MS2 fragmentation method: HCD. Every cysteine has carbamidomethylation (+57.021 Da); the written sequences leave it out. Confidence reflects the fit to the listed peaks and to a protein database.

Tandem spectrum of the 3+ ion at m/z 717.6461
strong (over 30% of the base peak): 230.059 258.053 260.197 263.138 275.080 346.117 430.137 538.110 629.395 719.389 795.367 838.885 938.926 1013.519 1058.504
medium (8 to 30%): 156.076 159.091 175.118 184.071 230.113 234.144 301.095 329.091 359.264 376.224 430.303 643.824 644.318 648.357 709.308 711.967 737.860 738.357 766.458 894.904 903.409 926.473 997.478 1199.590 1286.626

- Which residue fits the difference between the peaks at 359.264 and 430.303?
  With a residue mass of 71.037, alanine (A) matches the gap of 71.039.

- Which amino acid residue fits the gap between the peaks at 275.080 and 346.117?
  Peak-to-peak difference 71.037; matches alanine (A), residue mass 71.037.

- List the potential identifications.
  CNAESDSTSWSCHAQAVLK
P(correct): 99%

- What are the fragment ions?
  159.09 imm. W, 258.05 b2-NH3, 260.20 y2, 275.08 b2, 329.09 b3-NH3, 346.12 b3, 359.26 y3, 430.30 y4, 629.40 y6, 643.82 y11++, 711.97 precursor-NH3+++, 737.86 y13++, 738.36 y13++ iso1, 766.46 y7, 795.37 y14++, 838.89 y15++, 894.90 y16-NH3++, 903.41 y16++, 938.93 y17++, 1013.52 y9, 1199.59 y10, 1286.63 y11

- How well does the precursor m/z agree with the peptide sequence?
  The computed m/z is 717.6458; the error is therefore +0.4 ppm.

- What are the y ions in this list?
  y2, y3, y4, y6, y7, y9, y10, y11, y13, y14, y15, y16 and y17.

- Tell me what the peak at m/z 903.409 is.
  At m/z 903.409 the ion is y16++, which denotes the last 16 residues (ESDSTSWSCHAQAVLK), charge 2+.